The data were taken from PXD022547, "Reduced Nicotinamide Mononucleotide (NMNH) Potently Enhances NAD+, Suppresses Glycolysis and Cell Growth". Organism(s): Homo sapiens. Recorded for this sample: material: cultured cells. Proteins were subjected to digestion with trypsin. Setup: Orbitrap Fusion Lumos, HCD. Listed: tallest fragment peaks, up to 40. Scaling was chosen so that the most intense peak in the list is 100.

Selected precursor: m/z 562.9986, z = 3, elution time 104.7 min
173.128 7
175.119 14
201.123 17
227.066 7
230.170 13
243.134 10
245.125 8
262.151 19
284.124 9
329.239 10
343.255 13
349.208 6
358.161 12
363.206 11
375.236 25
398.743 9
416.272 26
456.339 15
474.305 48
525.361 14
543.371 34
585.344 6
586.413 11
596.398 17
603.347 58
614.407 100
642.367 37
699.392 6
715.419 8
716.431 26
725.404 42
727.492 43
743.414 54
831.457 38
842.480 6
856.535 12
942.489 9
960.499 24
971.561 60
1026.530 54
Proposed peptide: (tmt)-LLSALEDLEVLSR 0.99
Modifications: a TMT 6/10/11-plex tag on the N-terminus
Chemical formula: C72[13C]4H132N17[15N]O24
Theoretical neutral mass: 1685.9766 Da
Cleavages seen: 12 of 12
Source protein: Mediator of RNA polymerase II transcription subunit 4 (MED4, Q9NPJ6)
Residues whose order the peaks leave open: none
Fragment assignments:
m/z 173.128: internal-LS-CO
m/z 175.119: y(1)
m/z 201.123: internal-LS
m/z 230.170: whole tag
m/z 243.134: internal-LE
m/z 245.125: y(2)-NH3
m/z 262.151: y(2)
m/z 343.255: b(1)
m/z 358.161: internal-LED
m/z 375.236: y(3)
m/z 456.339: b(2)
m/z 474.305: y(4)
m/z 525.361: b(3)-H2O
m/z 543.371: b(3)
m/z 586.413: a(4)
m/z 596.398: b(4)-H2O
m/z 603.347: y(5)
m/z 614.407: b(4)
m/z 716.431: y(6)
m/z 727.492: b(5)
m/z 831.457: y(7)
m/z 856.535: b(6)
m/z 942.489: y(8)-H2O
m/z 960.499: y(8)
m/z 971.561: b(7)